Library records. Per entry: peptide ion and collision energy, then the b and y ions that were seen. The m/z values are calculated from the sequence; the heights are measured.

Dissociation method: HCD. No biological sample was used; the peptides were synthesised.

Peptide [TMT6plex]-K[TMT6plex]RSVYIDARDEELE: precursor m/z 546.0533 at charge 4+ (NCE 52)
148.060 -- 100 [y1]
248.515 -- 16 [b2³⁺]
261.145 -- 8 [y2]
277.525 -- 10 [b3³⁺]
294.218 -- 8 [b1²⁺]
310.548 -- 6 [b4³⁺]
364.903 -- 9 [b5³⁺]
372.268 -- 14 [b2²⁺]
402.597 -- 3 [b6³⁺]
415.784 -- 10 [b3²⁺]
440.940 -- 40 [b7³⁺]
464.619 -- 5 [b8³⁺]
465.318 -- 15 [b4²⁺]
516.652 -- 5 [b9³⁺]
546.850 -- 20 [b5²⁺]
554.995 -- 7 [b10³⁺]
587.428 -- 5 [b1]
603.392 -- 7 [b6²⁺]
660.906 -- 51 [b7²⁺]
696.424 -- 8 [b8²⁺]
1092.693 -- 5 [b5]

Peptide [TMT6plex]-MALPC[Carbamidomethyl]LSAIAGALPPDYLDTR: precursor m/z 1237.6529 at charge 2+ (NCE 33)
175.119 -- 6 [y1]
276.167 -- 58 [y2]
361.211 -- 19 [b1]
391.194 -- 2 [y3]
432.248 -- 59 [b2]
545.332 -- 100 [b3]
667.341 -- 43 [y5]
782.368 -- 2 [y6]
802.415 -- 6 [b5]
879.421 -- 3 [y7]
915.499 -- 11 [b6]
965.491 -- 2 [y18²⁺]
976.473 -- 57 [y8]
1002.531 -- 9 [b7]
1073.568 -- 14 [b8]
1089.557 -- 8 [y9]
1160.595 -- 2 [y10]
1186.653 -- 14 [b9]
1217.616 -- 12 [y11]
1257.690 -- 9 [b10]
1288.653 -- 12 [y12]
1314.711 -- 4 [b11]
1385.748 -- 12 [b12]
1401.737 -- 9 [y13]
1472.774 -- 3 [y14]
1498.832 -- 17 [b13]
1559.806 -- 4 [y15]
1672.891 -- 2 [y16]
1807.965 -- 1 [b16]
1929.974 -- 7 [y18]

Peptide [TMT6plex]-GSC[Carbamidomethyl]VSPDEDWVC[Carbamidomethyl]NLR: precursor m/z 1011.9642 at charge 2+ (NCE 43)
175.119 -- 74 [y1]
287.192 -- 38 [b1]
288.203 -- 18 [y2]
374.224 -- 46 [b2]
402.246 -- 12 [y3]
534.254 -- 100 [b3]
562.277 -- 15 [y4]
633.323 -- 46 [b4]
661.345 -- 10 [y5]
720.355 -- 50 [b5]
847.424 -- 64 [y6]
932.435 -- 18 [b7]
962.451 -- 5 [y7]
1061.477 -- 5 [b8]
1091.494 -- 15 [y8]
1176.504 -- 31 [b9]
1206.521 -- 2 [y9]
1303.574 -- 3 [y10]
1362.583 -- 2 [b10]
1390.606 -- 2 [y11]

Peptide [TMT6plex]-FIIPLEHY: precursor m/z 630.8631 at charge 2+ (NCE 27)
319.140 -- 60 [y2]
377.239 -- 5 [b1]
448.183 -- 10 [y3]
490.323 -- 14 [b2]
540.326 -- 68 [b7²⁺]
561.267 -- 1 [y4]
603.407 -- 63 [b3]
658.320 -- 19 [y5]
700.460 -- 3 [b4]
771.404 -- 2 [y6]
813.544 -- 25 [b5]
884.488 -- 2 [y7]
942.586 -- 100 [b6]

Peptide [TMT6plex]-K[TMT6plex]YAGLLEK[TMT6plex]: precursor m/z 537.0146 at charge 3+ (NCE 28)
294.218 -- 30 [b1²⁺]
375.749 -- 38 [b2²⁺]
376.276 -- 79 [y1]
411.268 -- 57 [b3²⁺]
439.779 -- 67 [b4²⁺]
496.321 -- 100 [b5²⁺]
505.318 -- 68 [y2]
552.863 -- 53 [b6²⁺]
587.428 -- 13 [b1]
617.384 -- 53 [b7²⁺]
618.402 -- 62 [y3]
731.486 -- 15 [y4]
788.508 -- 56 [y5]
821.529 -- 6 [b3]
859.545 -- 28 [y6]
878.550 -- 10 [b4]
991.634 -- 22 [b5]
1022.608 -- 23 [y7]
1104.718 -- 12 [b6]
1233.761 -- 12 [b7]

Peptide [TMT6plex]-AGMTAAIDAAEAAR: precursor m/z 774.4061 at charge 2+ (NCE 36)
175.119 -- 43 [y1]
246.156 -- 4 [y2]
301.207 -- 30 [b1]
317.193 -- 34 [y3]
358.229 -- 21 [b2]
446.236 -- 4 [y4]
489.269 -- 22 [b3]
517.273 -- 5 [y5]
588.310 -- 100 [y6]
590.317 -- 19 [b4]
661.354 -- 30 [b5]
703.337 -- 9 [y7]
732.391 -- 42 [b6]
816.421 -- 7 [y8]
845.475 -- 12 [b7]
887.458 -- 10 [y9]
958.495 -- 11 [y10]
960.502 -- 34 [b8]
1031.539 -- 9 [b9]
1059.543 -- 12 [y11]
1102.576 -- 6 [b10]
1190.583 -- 3 [y12]
1231.619 -- 7 [b11]
1247.605 -- 12 [y13]
1302.656 -- 3 [b12]

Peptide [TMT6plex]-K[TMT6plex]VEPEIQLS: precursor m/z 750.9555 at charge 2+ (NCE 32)
106.050 -- 2 [y1]
219.134 -- 3 [y2]
347.193 -- 2 [y3]
456.800 -- 3 [b4²⁺]
521.321 -- 57 [b5²⁺]
577.863 -- 40 [b6²⁺]
587.428 -- 5 [b1]
641.892 -- 100 [b7²⁺]
686.372 -- 2 [y6]
686.497 -- 3 [b2]
698.434 -- 14 [b8²⁺]
815.539 -- 9 [b3]
1041.635 -- 7 [b5]
1154.719 -- 6 [b6]
1282.777 -- 2 [b7]

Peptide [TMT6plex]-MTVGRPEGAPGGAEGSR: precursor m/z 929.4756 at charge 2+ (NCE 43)
175.119 -- 65 [y1]
262.151 -- 10 [y2]
319.172 -- 100 [y3]
361.211 -- 68 [b1]
448.215 -- 10 [y4]
462.258 -- 82 [b2]
519.252 -- 7 [y5]
561.327 -- 42 [b3]
576.274 -- 11 [y6]
618.348 -- 25 [b4]
633.295 -- 7 [y7]
641.842 -- 4 [b11²⁺]
698.850 -- 7 [y15²⁺]
705.872 -- 5 [b13²⁺]
730.348 -- 37 [y8]
770.393 -- 10 [b14²⁺]
774.449 -- 19 [b5]
798.904 -- 6 [b15²⁺]
801.385 -- 13 [y9]
842.420 -- 10 [b16²⁺]
858.406 -- 57 [y10]
1000.545 -- 16 [b7]
1084.502 -- 68 [y12]
1128.603 -- 7 [b9]

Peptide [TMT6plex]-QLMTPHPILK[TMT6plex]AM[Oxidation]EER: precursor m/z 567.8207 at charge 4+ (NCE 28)
175.119 -- 13 [y1]
304.162 -- 18 [y2]
358.229 -- 9 [b1]
444.590 -- 9 [y9³⁺]
469.260 -- 24 [b6²⁺]
471.313 -- 21 [b2]
490.276 -- 1 [y10³⁺]
504.771 -- 3 [y6²⁺]
517.786 -- 1 [b7²⁺]
522.627 -- 1 [y11³⁺]
540.002 -- 1 [b10³⁺]
561.313 -- 13 [y7²⁺]
602.353 -- 31 [b3]
617.855 -- 9 [y8²⁺]
655.707 -- 6 [b13³⁺]
666.381 -- 100 [y9²⁺]
698.721 -- 3 [b14³⁺]
703.401 -- 76 [b4]
734.911 -- 4 [y10²⁺]
783.437 -- 7 [y11²⁺]
800.454 -- 1 [b5]
899.481 -- 1 [y13²⁺]
937.513 -- 13 [b6]

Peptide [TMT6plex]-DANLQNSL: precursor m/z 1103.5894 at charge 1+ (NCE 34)
219.134 -- 1 [y2]
345.197 -- 43 [b1]
416.234 -- 29 [b2]
461.235 -- 1 [y4]
530.277 -- 100 [b3]
643.361 -- 44 [b4]
771.420 -- 34 [b5]
885.463 -- 17 [b6]
972.495 -- 6 [b7]

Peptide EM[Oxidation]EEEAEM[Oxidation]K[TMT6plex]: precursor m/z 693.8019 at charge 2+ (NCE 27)
277.085 -- 31 [b2]
362.199 -- 3 [y4²⁺]
376.276 -- 54 [y1]
406.128 -- 17 [b3]
426.720 -- 8 [y5²⁺]
491.242 -- 5 [y6²⁺]
523.311 -- 77 [y2]
535.170 -- 13 [b4]
555.763 -- 4 [y7²⁺]
652.354 -- 100 [y3]
664.213 -- 10 [b5]
723.391 -- 96 [y4]
735.250 -- 13 [b6]
852.433 -- 59 [y5]
981.476 -- 22 [y6]
1110.519 -- 38 [y7]

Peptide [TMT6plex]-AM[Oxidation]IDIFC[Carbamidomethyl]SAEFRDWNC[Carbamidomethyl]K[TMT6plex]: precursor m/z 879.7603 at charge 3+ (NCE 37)
301.207 -- 100 [b1]
376.276 -- 71 [y1]
448.243 -- 14 [b2]
536.306 -- 41 [y2]
554.282 -- 3 [y6²⁺]
561.327 -- 5 [b3]
650.349 -- 41 [y3]
676.354 -- 36 [b4]
727.856 -- 10 [y9²⁺]
771.372 -- 10 [y10²⁺]
789.438 -- 22 [b5]
836.429 -- 55 [y4]
851.387 -- 7 [y11²⁺]
924.922 -- 10 [y12²⁺]
936.506 -- 9 [b6]
951.456 -- 36 [y5]
981.464 -- 33 [y13²⁺]
1038.977 -- 9 [y14²⁺]
1095.519 -- 9 [y15²⁺]
1107.557 -- 3 [y6]
1254.625 -- 9 [y7]
1383.668 -- 9 [y8]
1541.737 -- 7 [y10]
1701.767 -- 10 [y11]
1848.836 -- 5 [y12]

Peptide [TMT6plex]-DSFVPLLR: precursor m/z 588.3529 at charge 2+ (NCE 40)
175.119 -- 100 [y1]
288.203 -- 6 [y2]
345.197 -- 25 [b1]
401.287 -- 1 [y3]
432.229 -- 14 [b2]
498.340 -- 17 [y4]
579.298 -- 46 [b3]
597.408 -- 4 [y5]
678.366 -- 57 [b4]
744.477 -- 3 [y6]
775.419 -- 5 [b5]
831.509 -- 24 [y7]
888.503 -- 12 [b6]
1001.587 -- 3 [b7]

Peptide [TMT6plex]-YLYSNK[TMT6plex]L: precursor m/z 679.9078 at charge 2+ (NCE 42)
393.234 -- 100 [b1]
489.360 -- 20 [y2]
506.318 -- 65 [b2]
603.403 -- 20 [y3]
669.381 -- 29 [b3]
690.435 -- 33 [y4]
756.413 -- 15 [b4]
853.498 -- 34 [y5]
870.456 -- 14 [b5]
966.582 -- 16 [y6]